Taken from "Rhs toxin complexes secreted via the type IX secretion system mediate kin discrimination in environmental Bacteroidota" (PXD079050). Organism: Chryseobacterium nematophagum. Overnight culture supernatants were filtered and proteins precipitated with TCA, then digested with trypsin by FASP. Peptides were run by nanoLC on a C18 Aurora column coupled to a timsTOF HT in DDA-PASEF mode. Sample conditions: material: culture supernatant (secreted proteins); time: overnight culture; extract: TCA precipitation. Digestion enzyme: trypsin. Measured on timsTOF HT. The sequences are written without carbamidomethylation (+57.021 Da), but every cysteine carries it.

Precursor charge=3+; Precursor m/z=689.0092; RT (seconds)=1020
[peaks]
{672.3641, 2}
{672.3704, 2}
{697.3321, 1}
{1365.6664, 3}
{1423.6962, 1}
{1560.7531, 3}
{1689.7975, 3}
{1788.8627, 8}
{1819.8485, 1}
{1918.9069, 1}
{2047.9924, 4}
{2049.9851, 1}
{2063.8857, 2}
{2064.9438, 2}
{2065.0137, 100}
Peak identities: 672.37 is y6; 1423.70 is y13; 1560.75 is y14 +H; 1689.80 is y15 +E; 1788.86 is y16 +V; 697.33 is b12^2+; 1819.85 is b16; 1918.91 is b17 +V; 2065.01 is parent
Rank 1: YIVEHEKGGENHPNSQVK
Confidence in the match: 90%
Formula: C89H137N27O30
Monoisotopic mass: 2064.0025 Da
Error: +1.6 ppm
Protein's organism: Chryseobacterium nematophagum
Neutral mass: 2064.006 Da
Order taken from the database: Y1-I2, E6-H12, P13-Q16